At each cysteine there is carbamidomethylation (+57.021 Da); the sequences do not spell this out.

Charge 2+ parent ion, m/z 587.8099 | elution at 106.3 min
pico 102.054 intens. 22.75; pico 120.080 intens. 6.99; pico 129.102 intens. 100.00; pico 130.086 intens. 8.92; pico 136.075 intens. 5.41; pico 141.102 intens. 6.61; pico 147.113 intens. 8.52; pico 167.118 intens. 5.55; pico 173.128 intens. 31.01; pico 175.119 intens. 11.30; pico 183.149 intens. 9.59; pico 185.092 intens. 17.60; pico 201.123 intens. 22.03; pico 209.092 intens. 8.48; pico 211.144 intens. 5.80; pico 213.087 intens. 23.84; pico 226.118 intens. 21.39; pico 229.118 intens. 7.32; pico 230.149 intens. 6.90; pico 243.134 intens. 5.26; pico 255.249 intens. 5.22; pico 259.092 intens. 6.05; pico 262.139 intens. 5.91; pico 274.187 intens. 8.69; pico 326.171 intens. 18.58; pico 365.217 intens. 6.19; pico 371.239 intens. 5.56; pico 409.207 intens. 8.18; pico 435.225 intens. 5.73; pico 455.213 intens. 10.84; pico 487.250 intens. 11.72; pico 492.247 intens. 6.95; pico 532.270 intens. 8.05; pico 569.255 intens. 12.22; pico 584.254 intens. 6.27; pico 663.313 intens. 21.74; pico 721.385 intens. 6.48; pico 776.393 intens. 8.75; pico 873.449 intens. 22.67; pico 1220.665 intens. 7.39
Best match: SLTPLMEEVR
ID confidence: 0.99
Modifications: none; Explained intensity: 30%; Bonds covered: 7 of 9; Source protein: Agmatinase (MGAL_10B027485, A0A8B6CMS6); Taxon: Mytilus galloprovincialis; Observed mass: 1173.605 Da
Peak identities: 173.13 -> a2 | 102.05 -> Imm-E | 873.45 -> y7 | 201.12 -> b2 | 663.31 -> y5 | 175.12 -> y1 | 776.39 -> y6 | 274.19 -> y2 | 532.27 -> y4

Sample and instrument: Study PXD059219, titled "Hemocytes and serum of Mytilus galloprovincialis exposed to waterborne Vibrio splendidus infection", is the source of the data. Sample from Mytilus galloprovincialis. Experimental condition: run type: fraction series; material: hemocytes; tmt mix: 5 control and 5 Vibrio splendidus infected pools; fraction: high pH fraction 1. Digestion enzyme: trypsin. For these measurements the instrument was LTQ Orbitrap Elite.